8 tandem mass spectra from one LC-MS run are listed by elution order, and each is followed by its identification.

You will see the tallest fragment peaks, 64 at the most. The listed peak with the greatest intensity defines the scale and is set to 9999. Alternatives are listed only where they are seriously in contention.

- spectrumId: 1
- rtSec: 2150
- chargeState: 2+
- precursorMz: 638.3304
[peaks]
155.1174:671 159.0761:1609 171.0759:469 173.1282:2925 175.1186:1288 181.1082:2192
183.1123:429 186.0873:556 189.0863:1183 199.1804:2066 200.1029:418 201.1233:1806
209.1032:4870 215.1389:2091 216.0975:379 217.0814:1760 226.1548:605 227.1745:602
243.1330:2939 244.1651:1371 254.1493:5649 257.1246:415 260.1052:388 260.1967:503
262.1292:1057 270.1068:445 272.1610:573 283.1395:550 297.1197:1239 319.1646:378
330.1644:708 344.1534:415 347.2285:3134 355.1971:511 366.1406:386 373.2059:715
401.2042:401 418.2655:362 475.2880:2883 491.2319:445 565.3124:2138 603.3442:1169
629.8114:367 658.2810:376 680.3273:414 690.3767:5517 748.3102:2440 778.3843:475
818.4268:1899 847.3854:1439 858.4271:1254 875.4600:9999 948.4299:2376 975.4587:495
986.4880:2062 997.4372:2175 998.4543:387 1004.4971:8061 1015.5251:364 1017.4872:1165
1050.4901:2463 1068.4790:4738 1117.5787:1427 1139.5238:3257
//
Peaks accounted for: 159.0761 -> b2 | 173.1282 -> internal-SI-CO | 183.1123 -> internal-SI-H2O | 186.0873 -> internal-GQ | 201.1233 -> internal-SI | 215.1389 -> internal-IE-CO | 216.0975 -> internal-QS | 243.1330 -> internal-IE | 244.1651 -> a3 | 254.1493 -> b3-H2O | 257.1246 -> internal-QGA | 260.1967 -> y2 | 272.1610 -> b3 | 330.1644 -> internal-SIE | 344.1534 -> internal-QSQ | 347.2285 -> y3 | 373.2059 -> a4 | 401.2042 -> b4 | 418.2655 -> y4 | 475.2880 -> y5 | 603.3442 -> y6 | 629.8114 -> parent-NH3++ | 690.3767 -> y7 | 818.4268 -> y8 | 858.4271 -> y9-NH3 | 875.4600 -> y9 | 986.4880 -> y10-H2O | 998.4543 -> b11-H2O | 1004.4971 -> y10 | 1117.5787 -> y11
Assignment: ASIEGQSQGASLK (99%)
Bond coverage: 10 of 12; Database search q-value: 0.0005; Measured neutral mass: 1274.646 Da

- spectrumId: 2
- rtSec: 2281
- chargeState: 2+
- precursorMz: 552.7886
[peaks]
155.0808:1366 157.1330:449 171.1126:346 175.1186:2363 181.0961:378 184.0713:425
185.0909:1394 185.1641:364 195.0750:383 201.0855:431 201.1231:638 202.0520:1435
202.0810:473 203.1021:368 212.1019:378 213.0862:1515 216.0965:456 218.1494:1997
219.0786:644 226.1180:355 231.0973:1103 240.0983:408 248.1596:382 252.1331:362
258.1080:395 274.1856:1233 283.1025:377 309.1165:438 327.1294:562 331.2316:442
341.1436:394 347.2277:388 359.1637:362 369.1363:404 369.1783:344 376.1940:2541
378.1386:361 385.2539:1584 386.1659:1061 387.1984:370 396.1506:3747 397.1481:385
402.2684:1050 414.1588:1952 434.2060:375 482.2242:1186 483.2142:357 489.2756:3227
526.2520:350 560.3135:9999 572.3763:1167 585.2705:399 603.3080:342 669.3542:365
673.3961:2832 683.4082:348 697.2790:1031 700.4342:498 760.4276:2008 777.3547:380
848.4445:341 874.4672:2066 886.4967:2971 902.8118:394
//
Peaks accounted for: 175.1186 -> y1 | 184.0713 -> internal-NS-H2O | 201.1231 -> internal-SI | 202.0810 -> internal-NS | 203.1021 -> a2 | 213.0862 -> b2-H2O | 216.0965 -> internal-TN | 231.0973 -> b2 | 327.1294 -> b3-H2O | 359.1637 -> y3-NH3 | 376.1940 -> y3 | 414.1588 -> b4-H2O | 489.2756 -> y4 | 560.3135 -> y5 | 673.3961 -> y6 | 760.4276 -> y7 | 874.4672 -> y8
Assignment: ETNSIALSNR (90%)
Bond coverage: 7 of 9; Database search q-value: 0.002; Measured neutral mass: 1103.563 Da

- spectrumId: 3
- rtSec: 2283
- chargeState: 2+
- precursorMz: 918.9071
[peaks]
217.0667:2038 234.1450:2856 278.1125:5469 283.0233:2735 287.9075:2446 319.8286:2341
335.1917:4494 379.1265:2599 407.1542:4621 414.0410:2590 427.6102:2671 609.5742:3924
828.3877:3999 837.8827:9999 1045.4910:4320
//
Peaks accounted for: 234.1450 -> y2 | 278.1125 -> b2 | 335.1917 -> y3 | 407.1542 -> b3 | 828.3877 -> y15-H2O++
Assignment: YNEEEKDTTTSFGTSK (90%)
Bond coverage: 4 of 15; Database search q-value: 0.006; Measured neutral mass: 1835.800 Da

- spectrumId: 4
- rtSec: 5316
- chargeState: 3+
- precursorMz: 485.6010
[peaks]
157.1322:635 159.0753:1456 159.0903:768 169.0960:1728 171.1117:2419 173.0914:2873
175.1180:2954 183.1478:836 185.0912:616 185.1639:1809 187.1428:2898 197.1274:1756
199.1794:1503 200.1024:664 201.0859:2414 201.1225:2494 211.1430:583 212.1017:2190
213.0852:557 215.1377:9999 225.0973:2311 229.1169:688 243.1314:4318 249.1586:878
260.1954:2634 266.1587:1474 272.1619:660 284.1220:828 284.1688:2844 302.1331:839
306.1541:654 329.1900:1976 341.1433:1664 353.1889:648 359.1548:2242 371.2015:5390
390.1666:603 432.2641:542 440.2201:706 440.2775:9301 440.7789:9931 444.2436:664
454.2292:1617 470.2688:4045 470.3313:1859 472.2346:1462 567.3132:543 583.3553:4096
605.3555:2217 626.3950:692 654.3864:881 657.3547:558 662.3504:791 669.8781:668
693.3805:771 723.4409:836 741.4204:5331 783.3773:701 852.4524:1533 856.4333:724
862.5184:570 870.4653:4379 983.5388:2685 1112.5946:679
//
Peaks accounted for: 171.1117 -> b2 | 266.1587 -> y2-H2O | 272.1619 -> b3 | 284.1220 -> internal-TAE-H2O | 284.1688 -> y2 | 302.1331 -> internal-TAE | 353.1889 -> y3-H2O | 359.1548 -> internal-GTAE | 371.2015 -> y3 | 444.2436 -> a5 | 454.2292 -> b5-H2O | 470.2688 -> y4 | 472.2346 -> b5 | 567.3132 -> b6-H2O | 583.3553 -> y5 | 654.3864 -> y6 | 662.3504 -> y13-H2O++ | 741.4204 -> y7 | 783.3773 -> b8-H2O | 852.4524 -> y8-H2O | 870.4653 -> y8 | 983.5388 -> y9 | 1112.5946 -> y10
Assignment: LGTAEIESALVSHK (99%)
Bond coverage: 11 of 13; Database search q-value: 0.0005; Measured neutral mass: 1453.781 Da

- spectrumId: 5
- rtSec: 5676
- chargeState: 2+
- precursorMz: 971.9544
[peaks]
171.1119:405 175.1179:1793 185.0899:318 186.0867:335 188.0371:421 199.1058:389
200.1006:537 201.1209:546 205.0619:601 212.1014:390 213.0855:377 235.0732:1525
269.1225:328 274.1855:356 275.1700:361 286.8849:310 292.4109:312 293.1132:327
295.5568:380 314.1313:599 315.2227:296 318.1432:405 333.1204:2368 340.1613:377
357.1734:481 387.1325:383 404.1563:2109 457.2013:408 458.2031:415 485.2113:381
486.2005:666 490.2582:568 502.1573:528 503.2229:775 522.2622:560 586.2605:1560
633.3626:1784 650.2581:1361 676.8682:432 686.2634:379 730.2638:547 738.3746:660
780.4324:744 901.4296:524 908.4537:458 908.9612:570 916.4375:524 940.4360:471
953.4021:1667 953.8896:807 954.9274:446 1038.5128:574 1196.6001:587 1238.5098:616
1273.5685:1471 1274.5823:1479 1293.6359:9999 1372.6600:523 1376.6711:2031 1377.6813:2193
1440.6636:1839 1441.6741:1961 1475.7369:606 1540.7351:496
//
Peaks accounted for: 171.1119 -> internal-AV | 175.1179 -> y1 | 185.0899 -> internal-PS | 200.1006 -> internal-QA | 205.0619 -> b2 | 269.1225 -> b3-CH4SO | 274.1855 -> y2 | 318.1432 -> internal-AVM(ox) | 333.1204 -> b3 | 340.1613 -> b4-CH4SO | 387.1325 -> b4-NH3 | 404.1563 -> b4 | 485.2113 -> b5-H2O | 486.2005 -> b5-NH3 | 503.2229 -> b5 | 586.2605 -> b6-CH4SO | 633.3626 -> y5 | 650.2581 -> b6 | 780.4324 -> y6 | 1038.5128 -> y8 | 1196.6001 -> y10 | 1293.6359 -> y11 | 1376.6711 -> y12-CH4SO | 1377.6813 -> y12-CH4SO iso1 | 1440.6636 -> y12 | 1441.6741 -> y12 iso1 | 1475.7369 -> y13-CH4SO
Assignment: GM(ox)QAVM(ox)PSAEEFPYVVR (99%)
Bond coverage: 11 of 16; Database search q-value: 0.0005; Measured neutral mass: 1941.894 Da

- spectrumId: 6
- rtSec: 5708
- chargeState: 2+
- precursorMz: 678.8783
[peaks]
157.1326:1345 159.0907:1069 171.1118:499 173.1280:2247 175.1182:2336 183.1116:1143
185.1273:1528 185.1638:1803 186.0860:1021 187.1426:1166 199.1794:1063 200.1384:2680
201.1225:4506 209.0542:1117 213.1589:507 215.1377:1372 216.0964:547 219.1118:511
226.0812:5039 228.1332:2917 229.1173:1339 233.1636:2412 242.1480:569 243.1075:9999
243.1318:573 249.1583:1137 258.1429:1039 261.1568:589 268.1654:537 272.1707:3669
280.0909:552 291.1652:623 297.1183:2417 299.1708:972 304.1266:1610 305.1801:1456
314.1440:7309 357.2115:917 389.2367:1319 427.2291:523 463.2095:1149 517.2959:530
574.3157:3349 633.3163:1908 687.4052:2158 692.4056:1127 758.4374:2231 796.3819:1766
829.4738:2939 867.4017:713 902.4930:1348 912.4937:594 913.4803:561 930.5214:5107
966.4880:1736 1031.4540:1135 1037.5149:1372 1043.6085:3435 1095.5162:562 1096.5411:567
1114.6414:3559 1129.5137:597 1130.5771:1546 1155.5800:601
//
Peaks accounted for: 157.1326 -> internal-AL-CO | 171.1118 -> internal-LG | 185.1273 -> internal-AL | 186.0860 -> internal-GQ | 187.1426 -> internal-LT-CO | 215.1377 -> internal-LT | 226.0812 -> b2-NH3 | 242.1480 -> internal-QI | 243.1075 -> b2 | 243.1318 -> internal-IE | 258.1429 -> y2-H2O | 297.1183 -> b3-NH3 | 299.1708 -> internal-LGQ | 314.1440 -> b3 | 357.2115 -> internal-ALTA | 389.2367 -> y3 | 427.2291 -> b4 | 517.2959 -> y4 | 574.3157 -> y5 | 687.4052 -> y6 | 758.4374 -> y7 | 829.4738 -> y8 | 930.5214 -> y9 | 1043.6085 -> y10 | 1114.6414 -> y11
Assignment: NQALTAALGQIEK (99%)
Bond coverage: 9 of 12; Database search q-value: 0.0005; Measured neutral mass: 1355.742 Da

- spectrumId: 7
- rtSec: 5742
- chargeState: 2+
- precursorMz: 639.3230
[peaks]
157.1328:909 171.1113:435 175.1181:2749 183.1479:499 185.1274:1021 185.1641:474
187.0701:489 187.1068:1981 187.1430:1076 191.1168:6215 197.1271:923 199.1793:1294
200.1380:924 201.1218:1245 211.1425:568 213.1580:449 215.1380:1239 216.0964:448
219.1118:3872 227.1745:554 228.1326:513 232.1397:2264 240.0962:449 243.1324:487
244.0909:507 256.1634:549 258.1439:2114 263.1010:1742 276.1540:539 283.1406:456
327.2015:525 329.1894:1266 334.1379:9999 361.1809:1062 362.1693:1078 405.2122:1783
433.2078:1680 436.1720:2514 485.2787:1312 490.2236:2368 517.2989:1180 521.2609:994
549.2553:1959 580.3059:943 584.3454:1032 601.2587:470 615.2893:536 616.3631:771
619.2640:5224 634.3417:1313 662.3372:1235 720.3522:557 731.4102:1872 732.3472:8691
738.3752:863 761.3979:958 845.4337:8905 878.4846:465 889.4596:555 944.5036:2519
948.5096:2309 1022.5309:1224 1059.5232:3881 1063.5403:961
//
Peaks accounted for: 175.1181 -> y1 | 185.1641 -> internal-VL-CO | 187.0701 -> internal-EG | 191.1168 -> a2 | 199.1793 -> internal-LI-CO | 213.1580 -> internal-VL | 215.1380 -> internal-IE-CO | 219.1118 -> b2 | 227.1745 -> internal-LI | 232.1397 -> y2 | 243.1324 -> internal-IE | 263.1010 -> internal-FD | 334.1379 -> b3 | 361.1809 -> y3 | 362.1693 -> internal-FDV | 405.2122 -> a4 | 433.2078 -> b4 | 490.2236 -> y4 | 521.2609 -> y9-H2O++ | 601.2587 -> y5-H2O | 619.2640 -> y5 | 732.3472 -> y6 | 845.4337 -> y7 | 944.5036 -> y8 | 1059.5232 -> y9
Assignment: AFDVLIEEEGR (99%)
Bond coverage: 9 of 10; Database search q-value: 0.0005; Measured neutral mass: 1276.631 Da

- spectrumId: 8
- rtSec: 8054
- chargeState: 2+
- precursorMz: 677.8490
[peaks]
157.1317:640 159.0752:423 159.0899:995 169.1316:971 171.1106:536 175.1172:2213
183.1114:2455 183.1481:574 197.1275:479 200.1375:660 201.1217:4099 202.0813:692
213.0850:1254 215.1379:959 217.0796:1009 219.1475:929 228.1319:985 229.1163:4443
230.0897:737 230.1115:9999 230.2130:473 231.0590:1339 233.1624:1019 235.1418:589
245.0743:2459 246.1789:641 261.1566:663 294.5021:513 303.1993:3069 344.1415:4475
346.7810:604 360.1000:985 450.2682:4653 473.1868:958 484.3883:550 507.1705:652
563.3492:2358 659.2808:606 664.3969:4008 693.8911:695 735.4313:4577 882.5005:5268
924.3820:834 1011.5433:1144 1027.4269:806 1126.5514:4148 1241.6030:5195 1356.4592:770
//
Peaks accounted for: 197.1275 -> internal-TL-H2O | 201.1217 -> a2 | 215.1379 -> internal-TL | 217.0796 -> internal-DE-CO | 229.1163 -> b2 | 231.0590 -> internal-DD | 233.1624 -> internal-LF-CO | 245.0743 -> internal-DE | 246.1789 -> y2 | 261.1566 -> internal-LF | 303.1993 -> y3 | 344.1415 -> b3 | 360.1000 -> internal-DDE | 450.2682 -> y4 | 473.1868 -> b4 | 507.1705 -> internal-DDEF | 563.3492 -> y5 | 664.3969 -> y6 | 735.4313 -> y7 | 882.5005 -> y8 | 1011.5433 -> y9 | 1241.6030 -> y11
Assignment: IDDEFATLFGVK (99%)
Bond coverage: 10 of 11; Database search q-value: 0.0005; Measured neutral mass: 1353.683 Da

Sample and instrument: Protein cleavage by trypsin. Instrument and fragmentation method: Q Exactive, HCD.